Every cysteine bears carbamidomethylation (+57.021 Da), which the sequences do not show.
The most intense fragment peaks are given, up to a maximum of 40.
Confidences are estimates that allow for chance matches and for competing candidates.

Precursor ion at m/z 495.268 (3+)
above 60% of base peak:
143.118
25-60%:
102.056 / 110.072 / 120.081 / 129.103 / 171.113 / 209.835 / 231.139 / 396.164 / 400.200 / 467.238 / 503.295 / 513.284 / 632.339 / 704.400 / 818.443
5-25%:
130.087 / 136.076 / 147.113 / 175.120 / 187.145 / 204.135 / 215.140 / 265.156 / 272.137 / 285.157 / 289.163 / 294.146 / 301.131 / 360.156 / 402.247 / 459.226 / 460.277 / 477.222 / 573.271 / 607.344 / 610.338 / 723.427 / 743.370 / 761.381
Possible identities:
#1 YHVLPLEETLNR, probability 0.99
Modified residues: none | Chemical formula: C67H106N18O20 | Calculated mass: 1482.7831 Da | Matched intensity: 38% | Bonds covered: 10 of 11 | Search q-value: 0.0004 | Measured neutral mass: 1482.782 Da | Stretches of unproven order: Y1-H2
Assignments: 513.284 = b4, 400.200 = b3, 632.339 = y5, 503.295 = y4, 102.056 = imm(E), 110.072 = imm(H), 761.381 = y6, 301.131 = b2, 402.247 = y3, 289.163 = y2, 175.120 = y1, 610.338 = b5, 136.076 = imm(Y), 743.370 = y6-18, 723.427 = b6, 272.137 = y2-17

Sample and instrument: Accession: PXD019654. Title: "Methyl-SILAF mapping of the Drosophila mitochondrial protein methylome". Sample organism: Drosophila melanogaster. Digestion was done with trypsin. The fragments were produced by HCD.